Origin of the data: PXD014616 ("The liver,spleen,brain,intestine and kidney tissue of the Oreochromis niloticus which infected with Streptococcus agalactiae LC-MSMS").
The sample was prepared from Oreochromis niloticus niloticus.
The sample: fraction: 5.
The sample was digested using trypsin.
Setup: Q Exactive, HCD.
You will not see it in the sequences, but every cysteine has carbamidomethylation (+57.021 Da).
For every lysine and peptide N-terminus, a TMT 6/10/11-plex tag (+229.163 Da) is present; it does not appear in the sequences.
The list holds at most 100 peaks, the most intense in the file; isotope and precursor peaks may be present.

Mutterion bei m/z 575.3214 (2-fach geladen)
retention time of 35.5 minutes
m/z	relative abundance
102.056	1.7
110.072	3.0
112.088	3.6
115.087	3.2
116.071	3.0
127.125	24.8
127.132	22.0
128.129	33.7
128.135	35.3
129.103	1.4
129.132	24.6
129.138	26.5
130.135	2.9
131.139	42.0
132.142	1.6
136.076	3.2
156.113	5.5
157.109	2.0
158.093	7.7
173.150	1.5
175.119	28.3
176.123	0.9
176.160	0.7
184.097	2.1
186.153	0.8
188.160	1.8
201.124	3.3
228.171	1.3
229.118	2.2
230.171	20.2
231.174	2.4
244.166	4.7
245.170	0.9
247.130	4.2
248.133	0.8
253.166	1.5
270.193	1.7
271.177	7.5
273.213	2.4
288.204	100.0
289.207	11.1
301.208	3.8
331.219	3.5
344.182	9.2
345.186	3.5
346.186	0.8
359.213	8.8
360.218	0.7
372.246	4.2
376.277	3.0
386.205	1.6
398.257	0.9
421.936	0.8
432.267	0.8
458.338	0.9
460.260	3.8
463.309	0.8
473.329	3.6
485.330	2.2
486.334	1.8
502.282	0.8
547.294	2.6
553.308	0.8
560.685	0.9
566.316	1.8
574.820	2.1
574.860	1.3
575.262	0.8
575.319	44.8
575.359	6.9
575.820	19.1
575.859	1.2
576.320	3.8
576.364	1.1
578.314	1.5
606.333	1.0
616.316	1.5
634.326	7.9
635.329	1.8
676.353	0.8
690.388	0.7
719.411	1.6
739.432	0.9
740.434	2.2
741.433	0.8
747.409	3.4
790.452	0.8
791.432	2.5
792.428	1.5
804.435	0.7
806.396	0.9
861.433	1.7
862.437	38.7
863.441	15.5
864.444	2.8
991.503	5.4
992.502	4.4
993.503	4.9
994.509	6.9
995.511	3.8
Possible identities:
  ETSSLDLR, 99%
PTMs: only the fixed ones; Calculated mass: 1148.6240 Da; Error: +3.7 ppm; Cleavages seen: 7 of 7; From protein: Desmoplakin a (DSP, I3JTG4); Species: Oreochromis niloticus; Neutral mass: 1148.628 Da; Residues whose order the peaks leave open: none
Peak labels: 102.056 is immonium E; 112.088 is immonium R-NH3; 127.125 is reporter ion; 127.132 is reporter ion; 128.129 is reporter ion; 128.135 is reporter ion; 129.132 is reporter ion; 129.138 is reporter ion; 130.135 is reporter ion; 131.139 is reporter ion; 132.142 is reporter ion M+1; 157.109 is y1-H2O; 158.093 is y1-NH3; 175.119 is y1; 176.123 is y1 M+1; 201.124 is int SL; 229.118 is int LD; 230.171 is whole tag; 231.174 is whole tag M+1; 270.193 is y2-H2O; 271.177 is y2-NH3; 288.204 is y2; 289.207 is y2 M+1; 331.219 is a1; 359.213 is b1; 360.218 is b1 M+1; 386.205 is y3-NH3; 432.267 is a2; 460.260 is b2; 547.294 is b3; 566.316 is prec-H2O^2+; 575.319 is prec^2+; 575.820 is prec^2+ M+1; 576.320 is prec^2+ M+2; 606.333 is a4; 616.316 is b4-H2O; 634.326 is b4; 635.329 is b4 M+1; 719.411 is a5; 747.409 is b5; 791.432 is y7; 862.437 is b6; 863.441 is b6 M+1; 864.444 is b6 M+2